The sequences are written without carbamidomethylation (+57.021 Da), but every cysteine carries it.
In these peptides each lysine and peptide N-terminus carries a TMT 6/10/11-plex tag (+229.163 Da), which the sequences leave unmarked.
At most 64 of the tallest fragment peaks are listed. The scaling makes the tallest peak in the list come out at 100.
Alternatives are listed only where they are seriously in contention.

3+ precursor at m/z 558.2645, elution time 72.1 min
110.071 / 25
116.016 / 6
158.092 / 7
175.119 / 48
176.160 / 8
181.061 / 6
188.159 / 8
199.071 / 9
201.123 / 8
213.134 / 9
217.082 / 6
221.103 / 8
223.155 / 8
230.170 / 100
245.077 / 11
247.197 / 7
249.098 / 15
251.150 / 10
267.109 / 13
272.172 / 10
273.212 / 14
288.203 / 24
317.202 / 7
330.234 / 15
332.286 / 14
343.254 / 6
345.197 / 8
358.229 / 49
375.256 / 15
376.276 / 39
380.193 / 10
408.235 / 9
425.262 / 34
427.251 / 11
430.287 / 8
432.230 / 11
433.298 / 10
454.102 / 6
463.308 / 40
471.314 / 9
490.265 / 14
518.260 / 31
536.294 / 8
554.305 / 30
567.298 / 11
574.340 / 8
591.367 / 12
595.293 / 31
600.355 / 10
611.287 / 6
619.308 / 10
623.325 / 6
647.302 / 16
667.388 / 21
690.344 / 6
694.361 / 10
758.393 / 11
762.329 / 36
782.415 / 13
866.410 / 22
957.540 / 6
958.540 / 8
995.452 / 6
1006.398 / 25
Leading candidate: QCEDEDLEHLR
Confidence: 99%
Not ruled out: none in contention
Modifications: only the fixed ones
Molecular formula: C65[13C]4H110N19[15N]O26S
Calculated mass: 1671.7725 Da
Precursor mass error: -0.5 ppm
Backbone bonds with an ion: 10 of 10
Order not fixed by the main ion series: none
Peak annotations:
  110.071 imm H
  158.092 y_1-NH3
  175.119 y_1
  213.134 y_3^2+
  217.082 internal ED-CO
  223.155 internal HL-CO
  230.170 tag ion
  245.077 internal ED
  249.098 internal EH-H2O
  251.150 internal HL
  267.109 internal EH
  288.203 y_2
  330.234 a_1
  358.229 b_1
  380.193 internal LEH
  408.235 y_3-NH3
  425.262 y_3
  490.265 a_2
  518.260 b_2
  536.294 y_4-H2O
  554.305 y_4
  619.308 a_3
  647.302 b_3
  667.388 y_5
  762.329 b_4
  782.415 y_6
  1006.398 b_6

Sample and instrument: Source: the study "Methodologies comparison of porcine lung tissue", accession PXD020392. The sample analysed here came from Sus scrofa domesticus. Experimental condition: material: lung tissue; tmt mix: control and hydrogen sulfide inhalation lung samples; fraction: fraction 4. Enzyme: trypsin. Recorded with HCD fragmentation (instrument: Orbitrap Fusion Lumos).